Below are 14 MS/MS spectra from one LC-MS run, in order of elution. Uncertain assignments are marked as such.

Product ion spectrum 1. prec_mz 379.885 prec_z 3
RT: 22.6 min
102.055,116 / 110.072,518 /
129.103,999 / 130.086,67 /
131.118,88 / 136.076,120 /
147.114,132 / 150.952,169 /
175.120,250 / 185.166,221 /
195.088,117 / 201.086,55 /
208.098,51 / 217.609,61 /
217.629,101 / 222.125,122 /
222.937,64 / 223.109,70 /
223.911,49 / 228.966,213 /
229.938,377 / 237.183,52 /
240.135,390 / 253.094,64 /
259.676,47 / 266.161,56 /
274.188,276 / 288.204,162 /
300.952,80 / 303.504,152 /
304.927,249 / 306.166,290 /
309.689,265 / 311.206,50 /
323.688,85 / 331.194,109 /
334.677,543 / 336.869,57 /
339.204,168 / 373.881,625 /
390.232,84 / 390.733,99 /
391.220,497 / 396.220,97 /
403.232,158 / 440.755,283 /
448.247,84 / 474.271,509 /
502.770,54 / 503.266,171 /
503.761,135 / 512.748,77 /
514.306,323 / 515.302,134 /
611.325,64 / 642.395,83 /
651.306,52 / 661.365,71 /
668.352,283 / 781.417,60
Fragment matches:
y1+ +R 175.12
y2+ +V 274.19
y3+ +E 403.23
y4+ +A 474.27
y5+ +H 611.33
y5++ 306.17
y6+ +G 668.35
y6++ 334.68
y7+ +I 781.42
y7++ 391.22
y8++ +V 440.76
y9+++ +K 336.87
b2-H2O+ 240.14
b3-H2O+ 339.20
b6-H2O++ 323.69
a1+ 102.06
precursor-H2O+++ 373.88
internal GH 195.09
internal AE 201.09
imm(H) 110.07
Hits:
- EKVIGHAEVR [0.99]
Calculated monoisotopic mass: 1136.6302 Da
Cleavages seen: 9 of 9
Neutral mass: 1136.633 Da

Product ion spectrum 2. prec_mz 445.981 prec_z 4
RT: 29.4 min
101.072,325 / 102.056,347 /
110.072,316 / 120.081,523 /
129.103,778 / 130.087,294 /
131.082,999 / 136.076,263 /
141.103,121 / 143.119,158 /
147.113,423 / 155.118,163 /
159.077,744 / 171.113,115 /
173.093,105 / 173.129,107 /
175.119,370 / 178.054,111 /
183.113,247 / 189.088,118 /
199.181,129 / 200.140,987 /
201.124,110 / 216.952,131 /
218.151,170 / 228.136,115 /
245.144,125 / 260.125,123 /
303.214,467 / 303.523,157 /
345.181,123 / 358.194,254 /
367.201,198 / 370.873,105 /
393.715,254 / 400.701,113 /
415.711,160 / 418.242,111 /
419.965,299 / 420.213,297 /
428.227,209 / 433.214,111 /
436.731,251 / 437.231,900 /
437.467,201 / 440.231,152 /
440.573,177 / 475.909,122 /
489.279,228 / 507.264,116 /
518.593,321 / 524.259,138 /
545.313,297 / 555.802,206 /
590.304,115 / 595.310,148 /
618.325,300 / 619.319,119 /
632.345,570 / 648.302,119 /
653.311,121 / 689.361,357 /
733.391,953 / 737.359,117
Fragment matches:
y1+ +R 175.12
y2+ +K 303.21
y3+ +D 418.24
y4+ +A 489.28
y4++ 245.14
y5+ +E 618.33
y6+ +A 689.36
y6++ 345.18
y9++ +TEQ 524.26
y12+++ +HLQ 475.91
y14+++ +GA 518.59
b2+ +NI 228.14
y7-NH3++ 400.70
a2+ 200.14
imm(Q) 101.07
imm(E) 102.06
imm(H) 110.07
Hits:
- NIGAHLQTEQAEADKR [0.99]
Calculated monoisotopic mass: 1779.8864 Da
Cleavages seen: 9 of 15
Neutral mass: 1779.895 Da

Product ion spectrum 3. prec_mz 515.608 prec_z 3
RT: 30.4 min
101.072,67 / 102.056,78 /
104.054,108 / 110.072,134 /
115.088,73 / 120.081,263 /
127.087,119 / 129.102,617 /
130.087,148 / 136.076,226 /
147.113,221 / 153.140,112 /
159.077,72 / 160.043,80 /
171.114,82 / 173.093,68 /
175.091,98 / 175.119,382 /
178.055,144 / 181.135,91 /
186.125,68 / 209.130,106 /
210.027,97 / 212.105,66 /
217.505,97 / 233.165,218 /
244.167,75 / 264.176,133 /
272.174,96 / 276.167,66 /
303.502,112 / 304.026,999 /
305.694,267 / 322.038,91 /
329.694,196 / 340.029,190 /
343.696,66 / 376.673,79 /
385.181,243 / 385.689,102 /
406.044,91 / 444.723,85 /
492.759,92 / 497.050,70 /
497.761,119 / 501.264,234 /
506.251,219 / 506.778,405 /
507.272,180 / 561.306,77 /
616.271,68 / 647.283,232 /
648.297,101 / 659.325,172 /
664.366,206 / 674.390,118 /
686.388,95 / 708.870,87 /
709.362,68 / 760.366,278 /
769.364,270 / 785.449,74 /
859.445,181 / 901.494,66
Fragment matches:
y1+ +K 147.11
y2+ +P 244.17
y5+ +C[Carbamidomethyl]EN 647.28
y6+ +I 760.37
y7+ +V 859.45
b6+ 686.39
b6++ 343.70
b7+ +V 785.45
y1-H2O+ 129.10
y1-NH3+ 130.09
imm(E) 102.06
imm(M) 104.05
Hits:
- RKGNVMVIC[Carbamidomethyl]ENPK [0.90]
Calculated monoisotopic mass: 1543.7963 Da
Cleavages seen: 5 of 12
Neutral mass: 1543.802 Da

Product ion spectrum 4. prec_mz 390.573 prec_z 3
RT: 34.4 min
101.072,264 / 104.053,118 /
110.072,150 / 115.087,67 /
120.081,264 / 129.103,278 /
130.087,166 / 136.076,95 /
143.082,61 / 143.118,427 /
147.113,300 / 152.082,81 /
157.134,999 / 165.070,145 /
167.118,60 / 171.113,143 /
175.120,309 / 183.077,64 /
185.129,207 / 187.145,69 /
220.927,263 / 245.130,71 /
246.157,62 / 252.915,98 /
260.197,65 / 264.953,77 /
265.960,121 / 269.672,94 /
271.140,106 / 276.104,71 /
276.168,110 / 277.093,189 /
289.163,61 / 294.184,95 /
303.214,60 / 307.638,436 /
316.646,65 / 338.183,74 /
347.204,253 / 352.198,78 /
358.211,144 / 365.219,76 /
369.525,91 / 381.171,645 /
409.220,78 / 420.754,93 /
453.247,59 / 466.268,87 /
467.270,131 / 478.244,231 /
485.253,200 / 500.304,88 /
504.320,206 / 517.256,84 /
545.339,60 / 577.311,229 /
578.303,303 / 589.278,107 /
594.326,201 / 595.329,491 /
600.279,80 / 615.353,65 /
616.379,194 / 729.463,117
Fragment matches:
y1+ +R 175.12
y2+ +K 303.21
y4+ +IE 545.34
y5+ +A 616.38
y6+ +I 729.46
y9++ +AAQ 500.30
b2+ +AV 171.11
y7-NH3++ 420.75
a2+ 143.12
imm(Q) 101.07
Hits:
- AVAAQIAIEKR [0.90]
Calculated monoisotopic mass: 1168.6928 Da
Cleavages seen: 6 of 10
Neutral mass: 1168.697 Da

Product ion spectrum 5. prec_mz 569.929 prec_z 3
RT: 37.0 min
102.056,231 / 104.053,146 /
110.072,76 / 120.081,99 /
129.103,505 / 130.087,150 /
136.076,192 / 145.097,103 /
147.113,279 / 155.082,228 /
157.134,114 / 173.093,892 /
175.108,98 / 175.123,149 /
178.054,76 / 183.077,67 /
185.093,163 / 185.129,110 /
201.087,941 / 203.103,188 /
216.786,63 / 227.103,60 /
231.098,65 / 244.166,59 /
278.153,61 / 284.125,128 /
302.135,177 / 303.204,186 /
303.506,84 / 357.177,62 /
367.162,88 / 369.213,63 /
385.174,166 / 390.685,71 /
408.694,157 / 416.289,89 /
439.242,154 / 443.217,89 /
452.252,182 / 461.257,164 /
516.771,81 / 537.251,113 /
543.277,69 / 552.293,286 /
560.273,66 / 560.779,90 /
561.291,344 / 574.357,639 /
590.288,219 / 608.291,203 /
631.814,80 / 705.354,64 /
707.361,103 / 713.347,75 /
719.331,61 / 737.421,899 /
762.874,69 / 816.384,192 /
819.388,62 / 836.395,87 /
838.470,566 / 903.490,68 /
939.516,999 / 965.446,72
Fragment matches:
y3+ +MHR 443.22
y4+ +F 590.29
y5+ +E 719.33
y6+ +P 816.38
y6++ 408.69
imm(E) 102.06
imm(M) 104.05
imm(H) 110.07
imm(F) 120.08
Hits:
- MKELEM[Oxidation]NPEFMHR [0.75]
- M[Oxidation]KELEMNPEFMHR [0.15]
Neutral mass: 1706.765 Da

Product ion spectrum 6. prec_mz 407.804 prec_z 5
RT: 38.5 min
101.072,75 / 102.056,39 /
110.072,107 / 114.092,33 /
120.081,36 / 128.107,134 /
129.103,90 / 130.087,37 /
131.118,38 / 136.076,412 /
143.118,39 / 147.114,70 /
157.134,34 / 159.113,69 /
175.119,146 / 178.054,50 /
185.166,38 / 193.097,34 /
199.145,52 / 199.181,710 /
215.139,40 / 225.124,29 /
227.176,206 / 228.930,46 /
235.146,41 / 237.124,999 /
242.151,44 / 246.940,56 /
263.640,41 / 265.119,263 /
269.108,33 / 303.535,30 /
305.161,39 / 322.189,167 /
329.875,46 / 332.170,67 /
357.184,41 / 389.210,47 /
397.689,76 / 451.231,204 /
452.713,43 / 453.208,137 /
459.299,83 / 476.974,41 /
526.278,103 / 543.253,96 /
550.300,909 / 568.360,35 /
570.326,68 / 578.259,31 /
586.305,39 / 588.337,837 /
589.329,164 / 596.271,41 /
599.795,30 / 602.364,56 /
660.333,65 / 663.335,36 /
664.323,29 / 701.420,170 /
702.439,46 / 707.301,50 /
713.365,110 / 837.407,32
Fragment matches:
y1+ +R 175.12
y3+ +VD 389.21
y4+ +H 526.28
y4++ 263.64
y5+ +H 663.34
y5++ 332.17
y6++ +M 397.69
y8++ +YQ 543.25
y9++ +L 599.80
y10++ +E 664.32
b2+ +LQ 242.15
b7+ 837.41
y7-H2O++ 452.71
y7-NH3++ 453.21
b2-NH3+ 225.12
b5-NH3+ 578.26
imm(Q) 101.07
imm(E) 102.06
imm(H) 110.07
imm(Y) 136.08
Hits:
- LQTDHIELYQMHHVDR [0.99]
Calculated monoisotopic mass: 2033.9741 Da
Cleavages seen: 9 of 15
Neutral mass: 2033.984 Da

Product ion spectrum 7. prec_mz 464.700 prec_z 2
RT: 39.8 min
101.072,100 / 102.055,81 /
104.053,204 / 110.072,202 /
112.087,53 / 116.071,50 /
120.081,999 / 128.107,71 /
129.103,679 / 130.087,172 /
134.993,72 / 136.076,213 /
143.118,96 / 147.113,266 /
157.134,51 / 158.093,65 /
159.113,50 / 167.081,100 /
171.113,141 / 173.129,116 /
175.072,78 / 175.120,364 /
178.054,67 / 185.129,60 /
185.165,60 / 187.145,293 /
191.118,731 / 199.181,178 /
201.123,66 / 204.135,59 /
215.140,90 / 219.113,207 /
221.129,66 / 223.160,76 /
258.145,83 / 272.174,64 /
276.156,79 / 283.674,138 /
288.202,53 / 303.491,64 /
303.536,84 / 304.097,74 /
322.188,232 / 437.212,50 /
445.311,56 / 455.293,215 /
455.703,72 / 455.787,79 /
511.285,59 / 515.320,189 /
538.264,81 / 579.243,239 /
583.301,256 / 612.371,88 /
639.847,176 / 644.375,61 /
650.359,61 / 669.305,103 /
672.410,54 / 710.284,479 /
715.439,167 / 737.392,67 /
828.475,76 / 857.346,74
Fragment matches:
y1+ +K 147.11
y2+ +E 276.16
y5+ +DGM 579.24
y6+ +M 710.28
y7+ +F 857.35
b2+ +AF 219.11
y1-H2O+ 129.10
y1-NH3+ 130.09
y2-H2O+ 258.15
a2+ 191.12
internal MDG 304.10
imm(E) 102.06
imm(M) 104.05
imm(F) 120.08
Hits:
- AFMDGMEK [0.95]
Calculated monoisotopic mass: 927.3830 Da
Cleavages seen: 5 of 7
Neutral mass: 927.385 Da

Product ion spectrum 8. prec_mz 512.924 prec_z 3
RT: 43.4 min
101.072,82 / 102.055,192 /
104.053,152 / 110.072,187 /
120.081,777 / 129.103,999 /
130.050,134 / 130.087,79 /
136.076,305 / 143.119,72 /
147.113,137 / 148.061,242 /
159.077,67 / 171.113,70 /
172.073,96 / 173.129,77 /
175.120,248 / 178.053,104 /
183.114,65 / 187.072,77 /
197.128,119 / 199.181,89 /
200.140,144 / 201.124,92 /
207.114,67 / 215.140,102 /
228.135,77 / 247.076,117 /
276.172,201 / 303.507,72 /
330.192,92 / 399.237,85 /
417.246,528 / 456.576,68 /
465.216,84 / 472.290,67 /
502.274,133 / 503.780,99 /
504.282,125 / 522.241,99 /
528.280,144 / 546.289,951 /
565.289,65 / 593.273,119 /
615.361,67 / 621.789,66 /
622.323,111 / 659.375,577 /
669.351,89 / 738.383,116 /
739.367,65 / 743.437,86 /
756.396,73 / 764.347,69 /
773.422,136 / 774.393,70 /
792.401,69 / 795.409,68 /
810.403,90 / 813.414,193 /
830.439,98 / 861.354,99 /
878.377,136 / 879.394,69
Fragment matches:
y1+ +E 148.06
y3+ +RI 417.25
y4+ +E 546.29
y5+ +L 659.38
y5++ 330.19
y6+ +N 773.42
y7+ +G 830.44
b2+ +FK 276.17
b4+ +MD 522.24
b5+ +A 593.27
b7+ +NG 764.35
b8+ +N 878.38
y1-H2O+ 130.05
y3-H2O+ 399.24
y4-H2O+ 528.28
y6-NH3+ 756.40
y7-NH3+ 813.41
b8-NH3+ 861.35
internal DA-CO 159.08
internal NG 172.07
internal DA 187.07
internal NL-CO 200.14
internal NL 228.14
internal MD 247.08
imm(E) 102.06
imm(M) 104.05
imm(F) 120.08
Hits:
- FKMDANGNLERIE [0.99]
Calculated monoisotopic mass: 1535.7402 Da
Cleavages seen: 9 of 12
Neutral mass: 1535.750 Da

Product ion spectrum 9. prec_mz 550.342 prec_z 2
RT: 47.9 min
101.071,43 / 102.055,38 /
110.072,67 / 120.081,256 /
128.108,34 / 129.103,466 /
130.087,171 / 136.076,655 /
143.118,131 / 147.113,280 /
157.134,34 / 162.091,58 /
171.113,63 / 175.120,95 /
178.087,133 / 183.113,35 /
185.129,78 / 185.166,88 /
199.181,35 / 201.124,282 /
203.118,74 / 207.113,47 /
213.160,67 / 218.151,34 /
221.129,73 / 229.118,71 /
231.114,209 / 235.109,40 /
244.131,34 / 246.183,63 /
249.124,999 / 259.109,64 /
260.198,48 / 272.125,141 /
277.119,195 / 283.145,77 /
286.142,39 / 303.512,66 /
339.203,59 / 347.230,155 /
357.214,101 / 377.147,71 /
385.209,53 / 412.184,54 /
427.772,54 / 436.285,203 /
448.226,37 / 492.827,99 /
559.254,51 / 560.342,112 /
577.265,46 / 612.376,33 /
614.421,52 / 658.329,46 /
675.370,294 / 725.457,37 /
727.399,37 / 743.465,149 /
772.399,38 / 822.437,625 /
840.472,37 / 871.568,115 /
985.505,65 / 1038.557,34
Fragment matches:
y1+ +K 147.11
y2+ +I 260.20
y5+ +LQL 614.42
y6+ +E 743.47
y7+ +K 871.57
y7++ 436.29
y8++ +I 492.83
b2+ +DI 229.12
b3+ +K 357.21
b6+ +ELQ 727.40
y1-H2O+ 129.10
y1-NH3+ 130.09
y6-H2O+ 725.46
y7-NH3++ 427.77
b3-H2O+ 339.20
a2+ 201.12
imm(Q) 101.07
imm(E) 102.06
Hits:
- DIKELQLIK [0.99]
Calculated monoisotopic mass: 1098.6649 Da
Cleavages seen: 7 of 8
Neutral mass: 1098.669 Da

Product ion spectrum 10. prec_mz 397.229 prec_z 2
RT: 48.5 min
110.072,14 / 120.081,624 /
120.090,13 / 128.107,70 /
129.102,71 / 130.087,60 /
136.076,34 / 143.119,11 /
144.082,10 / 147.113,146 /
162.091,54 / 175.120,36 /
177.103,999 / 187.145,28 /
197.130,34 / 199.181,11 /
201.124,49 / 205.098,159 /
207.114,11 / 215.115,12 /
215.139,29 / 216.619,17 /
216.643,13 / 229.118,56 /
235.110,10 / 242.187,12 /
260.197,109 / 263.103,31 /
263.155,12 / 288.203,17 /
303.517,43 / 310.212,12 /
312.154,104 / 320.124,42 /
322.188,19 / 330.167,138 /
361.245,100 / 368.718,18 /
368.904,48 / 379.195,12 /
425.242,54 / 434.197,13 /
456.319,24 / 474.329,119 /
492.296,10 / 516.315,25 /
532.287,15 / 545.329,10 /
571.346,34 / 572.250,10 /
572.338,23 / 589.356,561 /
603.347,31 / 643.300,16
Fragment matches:
y1+ +K 147.11
y2+ +I 260.20
y3+ +T 361.25
y4+ +L 474.33
y5+ +D 589.36
y6++ +F 368.72
b2+ +GF 205.10
b3+ +D 320.12
y1-H2O+ 129.10
y1-NH3+ 130.09
y2-H2O+ 242.19
y4-H2O+ 456.32
y5-H2O+ 571.35
a2+ 177.10
internal LT-CO 187.15
internal LT-H2O 197.13
internal DL-CO 201.12
internal LT 215.14
internal DL 229.12
internal FD-CO 235.11
internal FD 263.10
internal DLT-H2O 312.15
internal DLT 330.17
imm(F) 120.08
Hits:
- GFDLTIK [0.99]
Calculated monoisotopic mass: 792.4382 Da
Cleavages seen: 6 of 6
Neutral mass: 792.443 Da

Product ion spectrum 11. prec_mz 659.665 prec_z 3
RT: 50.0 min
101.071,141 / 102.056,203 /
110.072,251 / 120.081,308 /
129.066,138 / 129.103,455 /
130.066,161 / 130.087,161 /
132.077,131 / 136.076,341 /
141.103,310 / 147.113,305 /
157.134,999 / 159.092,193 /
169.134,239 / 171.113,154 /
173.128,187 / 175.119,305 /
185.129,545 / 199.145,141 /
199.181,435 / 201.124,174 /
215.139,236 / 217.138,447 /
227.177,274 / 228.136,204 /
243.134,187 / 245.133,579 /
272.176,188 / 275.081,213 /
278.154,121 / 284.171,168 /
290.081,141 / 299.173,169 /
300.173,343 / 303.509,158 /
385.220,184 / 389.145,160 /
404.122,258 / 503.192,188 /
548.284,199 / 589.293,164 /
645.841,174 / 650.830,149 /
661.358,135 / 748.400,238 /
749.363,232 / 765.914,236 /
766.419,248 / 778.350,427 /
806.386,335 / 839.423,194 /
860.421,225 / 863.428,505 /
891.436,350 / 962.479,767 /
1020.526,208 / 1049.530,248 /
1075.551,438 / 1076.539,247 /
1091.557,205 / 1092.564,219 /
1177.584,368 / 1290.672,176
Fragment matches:
y1+ +K 147.11
y2+ +H 284.17
y3+ +T 385.22
y4+ +Y 548.28
y6+ +SI 748.40
y7+ +D 863.43
y9+ +SV 1049.53
y11+ +GA 1177.58
y11++ 589.29
y12+ +L 1290.67
y12++ 645.84
b2+ +AL 185.13
b3+ +N 299.17
y1-H2O+ 129.10
y1-NH3+ 130.09
a2+ 157.13
internal NC[Carbamidomethyl]E 404.12
internal NC[Carbamidomethyl]EV 503.19
imm(E) 102.06
imm(H) 110.07
imm(Y) 136.08
Hits:
- ALNC[Carbamidomethyl]EVLGASVDSIYTHK [0.99]
Calculated monoisotopic mass: 1975.9673 Da
Cleavages seen: 11 of 17
Neutral mass: 1975.973 Da

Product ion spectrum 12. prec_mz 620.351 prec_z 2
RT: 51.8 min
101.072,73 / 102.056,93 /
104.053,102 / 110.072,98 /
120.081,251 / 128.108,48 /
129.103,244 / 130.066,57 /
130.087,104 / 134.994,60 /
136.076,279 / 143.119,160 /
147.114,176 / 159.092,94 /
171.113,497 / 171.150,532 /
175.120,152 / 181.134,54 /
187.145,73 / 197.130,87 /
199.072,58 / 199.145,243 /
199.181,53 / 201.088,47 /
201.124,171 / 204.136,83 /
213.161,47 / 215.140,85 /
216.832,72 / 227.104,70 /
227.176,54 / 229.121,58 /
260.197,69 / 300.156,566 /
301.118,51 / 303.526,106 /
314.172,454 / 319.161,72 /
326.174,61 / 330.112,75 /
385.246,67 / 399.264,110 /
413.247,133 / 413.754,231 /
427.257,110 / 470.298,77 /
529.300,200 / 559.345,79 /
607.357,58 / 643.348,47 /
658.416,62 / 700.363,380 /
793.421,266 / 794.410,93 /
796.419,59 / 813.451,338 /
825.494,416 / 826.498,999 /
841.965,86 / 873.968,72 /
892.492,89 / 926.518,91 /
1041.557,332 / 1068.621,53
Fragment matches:
y1+ +K 147.11
y2+ +L 260.20
y5+ +GIE 559.35
y6+ +V 658.42
y9++ +PAL 470.30
b3+ +ENG 301.12
y1-H2O+ 129.10
y1-NH3+ 130.09
a1+ 102.06
Hits:
- ENGPALVGIELK [0.90]
Calculated monoisotopic mass: 1238.6871 Da
Cleavages seen: 5 of 11
Neutral mass: 1238.687 Da

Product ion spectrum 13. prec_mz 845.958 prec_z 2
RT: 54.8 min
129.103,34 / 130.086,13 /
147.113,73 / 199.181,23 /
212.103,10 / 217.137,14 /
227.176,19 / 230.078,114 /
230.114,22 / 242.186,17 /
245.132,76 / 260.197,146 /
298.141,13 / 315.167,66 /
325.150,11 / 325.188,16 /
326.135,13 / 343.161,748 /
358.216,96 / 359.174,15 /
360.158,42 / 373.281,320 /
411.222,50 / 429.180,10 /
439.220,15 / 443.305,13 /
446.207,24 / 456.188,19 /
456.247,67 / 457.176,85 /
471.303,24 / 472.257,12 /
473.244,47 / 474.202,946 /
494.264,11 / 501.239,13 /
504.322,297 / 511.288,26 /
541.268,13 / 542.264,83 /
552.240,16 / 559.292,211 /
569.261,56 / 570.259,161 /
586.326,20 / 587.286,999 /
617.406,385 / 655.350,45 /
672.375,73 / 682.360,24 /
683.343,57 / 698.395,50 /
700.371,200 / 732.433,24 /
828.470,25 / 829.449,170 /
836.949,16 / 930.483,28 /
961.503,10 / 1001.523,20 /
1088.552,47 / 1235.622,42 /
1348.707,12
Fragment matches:
y6+ 698.40
y8+ +TM 930.48
y9+ +A 1001.52
y10+ +S 1088.55
y11+ +F 1235.62
y12+ +L 1348.71
b2+ +QT 230.11
b2-H2O+ 212.10
b3-H2O+ 325.19
b5-NH3+ 586.33
b6-H2O+ 672.38
precursor-H2O++ 836.95
Hits:
- QTLLFSATMPANIQR [0.90]
Calculated monoisotopic mass: 1689.8872 Da
Cleavages seen: 7 of 14
Neutral mass: 1689.901 Da

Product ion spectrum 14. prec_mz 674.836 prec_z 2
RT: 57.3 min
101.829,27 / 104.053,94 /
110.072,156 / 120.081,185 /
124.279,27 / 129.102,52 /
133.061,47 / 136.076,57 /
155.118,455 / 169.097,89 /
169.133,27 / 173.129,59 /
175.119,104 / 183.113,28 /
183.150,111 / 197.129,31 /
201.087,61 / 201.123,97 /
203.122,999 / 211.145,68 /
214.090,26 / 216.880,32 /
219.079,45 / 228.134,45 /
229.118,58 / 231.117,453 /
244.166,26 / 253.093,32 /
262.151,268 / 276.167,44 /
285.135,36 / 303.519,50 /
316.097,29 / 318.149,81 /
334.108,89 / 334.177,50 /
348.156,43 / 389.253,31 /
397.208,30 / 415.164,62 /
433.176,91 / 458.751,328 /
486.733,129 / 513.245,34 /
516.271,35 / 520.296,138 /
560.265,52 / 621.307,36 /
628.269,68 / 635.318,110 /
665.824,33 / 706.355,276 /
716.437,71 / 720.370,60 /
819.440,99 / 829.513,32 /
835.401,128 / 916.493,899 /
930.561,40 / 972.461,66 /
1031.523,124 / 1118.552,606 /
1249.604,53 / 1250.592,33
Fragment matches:
y1+ +R 175.12
y2+ +T 276.17
y3+ +L 389.25
y4+ +M 520.30
y5+ +D 635.32
y6+ +A 706.36
y7+ +I 819.44
y8+ +P 916.49
y8++ 458.75
y9+ +D 1031.52
y10+ +S 1118.55
y11+ +M 1249.60
b2+ +VM 231.12
b3+ +S 318.15
b4+ +D 433.18
b4-H2O+ 415.16
a2+ 203.12
precursor-H2O++ 665.82
internal PI-CO 183.15
internal PI 211.15
internal MS 219.08
internal MSD-H2O 316.10
internal MSD 334.11
internal DPIA 397.21
imm(M) 104.05
Hits:
- VMSDPIADMLTR [0.99]
Calculated monoisotopic mass: 1347.6527 Da
Cleavages seen: 11 of 11
Neutral mass: 1347.657 Da

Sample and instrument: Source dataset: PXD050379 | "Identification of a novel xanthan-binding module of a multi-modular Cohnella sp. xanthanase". Species: Cohnella sp. A xanthan-degrading Cohnella sp. isolate from spoiled food thickener was grown on LB, glucose mineral medium or xanthan mineral medium. Culture supernatant secretomes (three biological replicates per medium) were compared by label-free proteomics to find xanthan-induced enzymes, leading to the xanthanase CspXan9 and its novel CBM66 xanthan-binding module. Culture supernatants in LDS buffer, short NuPAGE run, in-gel trypsin digestion; nanoLC C18 110 min gradient on Q Exactive HF-X, positive DDA HCD; MaxQuant LFQ. Experimental condition: strain: 56 VKM B-36720; genome: JAZDQE000000000; material: culture supernatant (secretome); extract: in-gel tryptic digest. The proteins underwent trypsin digestion. Peptide fragmentation: HCD.